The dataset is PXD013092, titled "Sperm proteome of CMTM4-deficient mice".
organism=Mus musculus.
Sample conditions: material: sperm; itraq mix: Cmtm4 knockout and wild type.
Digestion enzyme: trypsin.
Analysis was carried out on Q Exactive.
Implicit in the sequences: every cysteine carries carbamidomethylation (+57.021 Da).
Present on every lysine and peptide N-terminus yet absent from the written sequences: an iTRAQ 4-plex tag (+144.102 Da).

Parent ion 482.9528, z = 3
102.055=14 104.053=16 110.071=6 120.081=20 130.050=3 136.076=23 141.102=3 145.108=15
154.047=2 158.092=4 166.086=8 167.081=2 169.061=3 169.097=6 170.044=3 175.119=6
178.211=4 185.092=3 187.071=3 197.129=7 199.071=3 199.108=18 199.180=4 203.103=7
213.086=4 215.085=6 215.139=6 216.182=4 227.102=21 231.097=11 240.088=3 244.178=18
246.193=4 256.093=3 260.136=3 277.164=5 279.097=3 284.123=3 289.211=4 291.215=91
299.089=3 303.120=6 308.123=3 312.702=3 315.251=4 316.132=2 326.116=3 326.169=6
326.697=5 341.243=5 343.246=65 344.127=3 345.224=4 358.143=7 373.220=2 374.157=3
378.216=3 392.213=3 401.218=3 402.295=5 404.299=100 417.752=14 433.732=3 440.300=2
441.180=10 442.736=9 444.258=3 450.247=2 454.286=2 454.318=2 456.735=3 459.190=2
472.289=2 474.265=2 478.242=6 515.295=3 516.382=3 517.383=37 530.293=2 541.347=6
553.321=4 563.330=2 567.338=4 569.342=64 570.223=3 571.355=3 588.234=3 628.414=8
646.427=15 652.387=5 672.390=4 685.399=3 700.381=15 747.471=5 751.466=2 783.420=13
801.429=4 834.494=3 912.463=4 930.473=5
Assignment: VVPEMTEILK (almost certain, 99%)
Molecular formula: C60[13C]6H115N13[15N]2O18S | Calculated mass: 1445.8407 Da | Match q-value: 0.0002
Fragment ions: imm(E) (102.055); imm(M) (104.053); whole tag (145.108); internal VP (197.129); internal PE-CO (199.108); internal TE-CO (203.103); internal TE-H2O (213.086); a_1 (216.182); internal PE (227.102); internal TE (231.097); b_1 (244.178); y_1 (291.215); a_2 (315.251); internal VPE (326.169); b_2 (343.246); internal PEM (358.143); y_2 (404.299); b_3 (440.300); internal PEMT (459.190); y_3 (517.383); a_4 (541.347); b_4 (569.342); internal PEMTE (588.234); y_4-H2O (628.414); y_4 (646.427); a_5 (672.390); b_5 (700.381); y_5 (747.471); b_6-H2O (783.420); b_6 (801.429); b_7-H2O (912.463); b_7 (930.473)